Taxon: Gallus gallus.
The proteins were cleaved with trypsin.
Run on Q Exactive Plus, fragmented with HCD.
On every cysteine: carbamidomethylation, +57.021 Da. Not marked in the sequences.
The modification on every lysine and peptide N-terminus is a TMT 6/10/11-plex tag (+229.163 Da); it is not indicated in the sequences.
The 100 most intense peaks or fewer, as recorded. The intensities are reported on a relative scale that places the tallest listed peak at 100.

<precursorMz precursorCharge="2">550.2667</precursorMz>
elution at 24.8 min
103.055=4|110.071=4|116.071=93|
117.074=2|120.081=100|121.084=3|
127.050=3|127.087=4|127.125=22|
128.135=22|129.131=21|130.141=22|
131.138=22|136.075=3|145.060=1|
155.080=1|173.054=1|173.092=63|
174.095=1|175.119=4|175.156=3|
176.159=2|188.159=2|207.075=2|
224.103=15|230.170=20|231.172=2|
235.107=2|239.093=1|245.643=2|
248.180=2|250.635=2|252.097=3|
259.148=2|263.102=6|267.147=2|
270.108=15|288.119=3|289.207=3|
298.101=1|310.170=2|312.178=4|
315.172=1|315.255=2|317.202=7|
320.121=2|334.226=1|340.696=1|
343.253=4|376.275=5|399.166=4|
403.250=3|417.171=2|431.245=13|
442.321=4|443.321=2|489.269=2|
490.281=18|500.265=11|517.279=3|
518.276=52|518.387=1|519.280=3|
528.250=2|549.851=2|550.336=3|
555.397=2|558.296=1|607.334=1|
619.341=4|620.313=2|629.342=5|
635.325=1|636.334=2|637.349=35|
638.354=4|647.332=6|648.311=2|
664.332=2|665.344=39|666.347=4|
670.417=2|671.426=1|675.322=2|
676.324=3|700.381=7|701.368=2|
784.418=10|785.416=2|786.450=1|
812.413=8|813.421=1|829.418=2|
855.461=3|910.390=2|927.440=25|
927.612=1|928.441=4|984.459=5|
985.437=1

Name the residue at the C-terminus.
P, proline.

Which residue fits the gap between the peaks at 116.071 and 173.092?
Here the gap is 57.021, a match for glycine (G) with its residue mass of 57.021.

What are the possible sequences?
SNSFFDGP [0.99]

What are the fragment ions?
116.071 -> y(1), 117.074 -> y(1) isotope, 120.081 -> imm. F, 121.084 -> imm. F isotope, 127.125 -> tag reporter, 128.135 -> tag reporter, 129.131 -> tag reporter, 130.141 -> tag reporter, 131.138 -> tag reporter, 145.060 -> internal DG-CO, 155.080 -> y(2)-H2O, 173.054 -> internal DG, 173.092 -> y(2), 174.095 -> y(2) isotope, 230.170 -> intact tag, 231.172 -> intact tag isotope, 235.107 -> internal SF, 263.102 -> internal FD, 270.108 -> y(3)-H2O, 288.119 -> y(3), 289.207 -> a(1), 317.202 -> b(1), 403.250 -> a(2), 431.245 -> b(2), 490.281 -> a(3), 500.265 -> b(3)-H2O, 518.276 -> b(3), 519.280 -> b(3) isotope, 637.349 -> a(4), 638.354 -> a(4) isotope, 647.332 -> b(4)-H2O, 665.344 -> b(4), 666.347 -> b(4) isotope, 784.418 -> a(5), 785.416 -> a(5) isotope, 812.413 -> b(5), 813.421 -> b(5) isotope, 927.440 -> b(6), 928.441 -> b(6) isotope, 984.459 -> b(7)